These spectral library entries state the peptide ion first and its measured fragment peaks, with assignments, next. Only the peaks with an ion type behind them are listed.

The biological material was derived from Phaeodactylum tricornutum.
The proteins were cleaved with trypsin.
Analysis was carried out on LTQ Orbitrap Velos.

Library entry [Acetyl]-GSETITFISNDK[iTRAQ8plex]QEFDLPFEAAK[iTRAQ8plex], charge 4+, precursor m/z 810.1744
1. 102.054,12 [immonium E]
2. 217.133,29 [int(PF-CO)]
3. 245.128,20 [int(PF)]
4. 249.122,8 [int(TF)]
5. 298.102,27 [b(3)-H2O]
6. 316.114,26 [b(3)]
7. 374.171,45 [int(PFE)]
8. 399.151,80 [b(4)-H2O]
9. 417.162,65 [b(4)]
10. 445.209,19 [int(PFEA)]
11. 451.315,100 [y(1)]
12. 474.775,9 [y(6)-H2O(2+)]
13. 483.779,96 [y(6)(2+)]
14. 512.235,66 [b(5)-H2O]
15. 516.242,8 [int(PFEAA)]
16. 522.351,75 [y(2)]
17. 530.245,23 [b(5)]
18. 593.389,71 [y(3)]
19. 613.283,48 [b(6)-H2O]
20. 631.289,27 [b(6)]
21. 722.431,47 [y(4)]
22. 760.345,31 [b(7)-H2O]
23. 869.499,30 [y(5)]
24. 891.443,11 [b(8)]
25. 966.554,99 [y(6)]
Confidence: 99%

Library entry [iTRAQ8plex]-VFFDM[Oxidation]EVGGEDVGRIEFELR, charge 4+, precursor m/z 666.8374
1. 102.055,5 [immonium E]
2. 175.119,3 [y(1)]
3. 263.069,5 [int(DM[Oxidation])]
4. 263.102,3 [int(FD)]
5. 277.085,5 [int(M[Oxidation]E)]
6. 288.203,8 [y(2)]
7. 392.112,6 [int(DM[Oxidation]E)]
8. 404.277,31 [b(1)]
9. 410.169,5 [int(FFD)]
10. 523.352,3 [a(2)]
11. 551.346,24 [b(2)]
12. 557.206,3 [int(FFDM[Oxidation])]
13. 559.820,10 [y(9)(2+)]
14. 564.308,2 [y(4)]
15. 617.336,4 [y(10)(2+)]
16. 650.840,7 [precursor-CH4SO(4+)]
17. 651.089,13 [precursor-CH4SO(4+) M+1]
18. 651.339,9 [precursor-CH4SO(4+) M+2]
19. 681.856,3 [y(11)(2+)]
20. 698.414,10 [b(3)]
21. 710.364,8 [y(12)(2+)]
22. 710.866,14 [y(12)(2+) M+1]
23. 730.377,2 [y(13)-NH3(2+)]
24. 738.875,100 [y(13)(2+)]
25. 788.409,32 [y(14)(2+)]
26. 788.912,35 [y(14)(2+) M+1]
27. 813.441,21 [b(4)]
28. 843.928,4 [y(15)-H2O(2+)]
29. 852.930,18 [y(15)(2+)]
30. 926.454,3 [y(16)(2+)]
31. 960.470,6 [b(5)]
32. 975.456,3 [y(17)-NH3(2+)]
33. 983.959,3 [y(17)(2+)]
34. 984.461,5 [y(17)(2+) M+1]
35. 1089.517,13 [b(6)]
Confidence: 99%

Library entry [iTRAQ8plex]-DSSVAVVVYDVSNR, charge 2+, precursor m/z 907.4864
1. 112.087,7 [immonium R-NH3]
2. 136.075,11 [immonium Y]
3. 158.092,7 [y(1)-NH3]
4. 175.119,43 [y(1)]
5. 199.144,6 [int(VV)]
6. 270.182,9 [int(VAV)]
7. 272.135,12 [y(2)-NH3]
8. 289.162,7 [y(2)]
9. 345.176,5 [int(SSVA)]
10. 359.168,9 [y(3)-NH3]
11. 369.248,6 [int(VAVV)]
12. 376.193,11 [y(3)]
13. 378.166,11 [int(VYD)]
14. 420.236,67 [b(1)]
15. 458.234,5 [y(4)-NH3]
16. 475.262,100 [y(4)]
17. 477.232,5 [int(VVYD)]
18. 479.271,6 [a(2)]
19. 507.268,13 [b(2)]
20. 566.305,11 [a(3)]
21. 573.263,5 [y(5)-NH3]
22. 576.289,16 [b(3)-H2O]
23. 590.287,11 [y(5)]
24. 594.300,28 [b(3)]
25. 665.378,9 [a(4)]
26. 675.361,7 [b(4)-H2O]
27. 693.367,24 [b(4)]
28. 753.351,9 [y(6)]
29. 764.405,46 [b(5)]
30. 852.422,15 [y(7)]
31. 863.475,30 [b(6)]
32. 951.488,23 [y(8)]
33. 962.542,18 [b(7)]
34. 1050.556,13 [y(9)]
35. 1061.607,6 [b(8)]
36. 1121.590,27 [y(10)]
37. 1220.670,9 [y(11)]
38. 1307.695,13 [y(12)]
39. 1394.727,31 [y(13)]
Confidence: 99%